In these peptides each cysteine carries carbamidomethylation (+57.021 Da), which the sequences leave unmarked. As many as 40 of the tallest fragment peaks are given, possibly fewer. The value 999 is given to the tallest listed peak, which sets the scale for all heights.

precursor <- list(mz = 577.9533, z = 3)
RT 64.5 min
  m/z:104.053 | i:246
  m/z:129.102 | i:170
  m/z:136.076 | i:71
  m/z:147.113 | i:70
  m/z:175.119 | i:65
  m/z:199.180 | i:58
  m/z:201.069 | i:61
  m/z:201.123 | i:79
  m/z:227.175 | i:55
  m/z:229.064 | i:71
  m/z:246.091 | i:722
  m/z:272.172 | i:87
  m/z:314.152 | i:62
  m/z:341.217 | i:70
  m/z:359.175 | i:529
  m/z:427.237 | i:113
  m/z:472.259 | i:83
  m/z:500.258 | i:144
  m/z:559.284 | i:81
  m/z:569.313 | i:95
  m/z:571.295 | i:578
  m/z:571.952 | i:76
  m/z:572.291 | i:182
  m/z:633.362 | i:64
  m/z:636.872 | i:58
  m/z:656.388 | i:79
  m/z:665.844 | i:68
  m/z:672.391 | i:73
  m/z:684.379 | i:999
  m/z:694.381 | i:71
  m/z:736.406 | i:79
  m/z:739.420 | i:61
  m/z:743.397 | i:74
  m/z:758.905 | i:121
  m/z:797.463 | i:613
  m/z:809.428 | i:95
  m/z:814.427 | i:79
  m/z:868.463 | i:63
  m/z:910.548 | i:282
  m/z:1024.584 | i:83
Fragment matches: y1 (175.119) | y6 (739.420) | y7 (868.463) | y11²⁺ (665.844) | p-H2O³⁺ (571.952) | immonium Y (136.076)
Rank 1: QCIDYAIEHNITVR (unlikely, 35%) / QCIDYAIEHNISIR (unlikely, 25%)
More than one sequence is compatible with the scan.

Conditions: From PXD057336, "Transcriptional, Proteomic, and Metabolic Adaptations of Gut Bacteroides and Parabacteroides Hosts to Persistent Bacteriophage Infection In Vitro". Cleaved with trypsin. Peptides were fragmented with HCD and the spectra were recorded on Orbitrap Exploris 480.